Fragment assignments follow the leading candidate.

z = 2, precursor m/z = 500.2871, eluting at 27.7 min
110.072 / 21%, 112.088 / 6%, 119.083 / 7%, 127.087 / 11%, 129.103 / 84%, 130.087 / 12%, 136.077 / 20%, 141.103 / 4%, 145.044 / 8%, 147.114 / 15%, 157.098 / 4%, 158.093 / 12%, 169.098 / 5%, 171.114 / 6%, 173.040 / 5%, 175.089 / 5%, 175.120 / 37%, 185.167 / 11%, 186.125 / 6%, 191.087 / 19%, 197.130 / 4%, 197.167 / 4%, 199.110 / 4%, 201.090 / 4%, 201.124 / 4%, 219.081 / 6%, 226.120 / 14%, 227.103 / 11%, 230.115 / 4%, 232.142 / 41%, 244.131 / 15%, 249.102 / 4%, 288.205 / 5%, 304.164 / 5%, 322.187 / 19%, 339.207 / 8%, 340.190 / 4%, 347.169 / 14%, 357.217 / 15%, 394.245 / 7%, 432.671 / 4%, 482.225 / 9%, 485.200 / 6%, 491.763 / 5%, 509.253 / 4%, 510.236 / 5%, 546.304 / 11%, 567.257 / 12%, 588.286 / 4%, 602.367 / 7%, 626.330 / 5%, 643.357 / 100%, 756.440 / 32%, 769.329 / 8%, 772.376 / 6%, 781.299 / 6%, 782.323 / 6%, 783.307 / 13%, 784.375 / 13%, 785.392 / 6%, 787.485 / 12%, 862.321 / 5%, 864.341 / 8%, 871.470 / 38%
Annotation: 175.120 [y1+ +R], 546.304 [y5+], 643.357 [y6+ +P], 756.440 [y7+ +L], 871.470 [y8+ +D], 244.131 [b2+ +KD], 357.217 [b3+ +L], 158.093 [y1-NH3+], 626.330 [y6-NH3+], 226.120 [b2-H2O+], 227.103 [b2-NH3+], 339.207 [b3-H2O+], 340.190 [b3-NH3+], 112.088 [imm. R-NH3]
Best match: KDLPSNAVR
Reliability: near certain
PTMs: none
Elemental formula: C42H74N14O14
Precursor mass error: +8.7 ppm
Intensity explained: 38%
Backbone bonds with an ion: 5 of 8

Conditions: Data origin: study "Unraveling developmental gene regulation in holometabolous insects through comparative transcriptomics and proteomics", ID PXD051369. The sample under study is from Bombyx mori. Experimental condition: material: whole animal; time: egg, freshly laid (white); stage: egg. The protease here was trypsin. How were the spectra acquired? On Orbitrap Exploris 480, using HCD.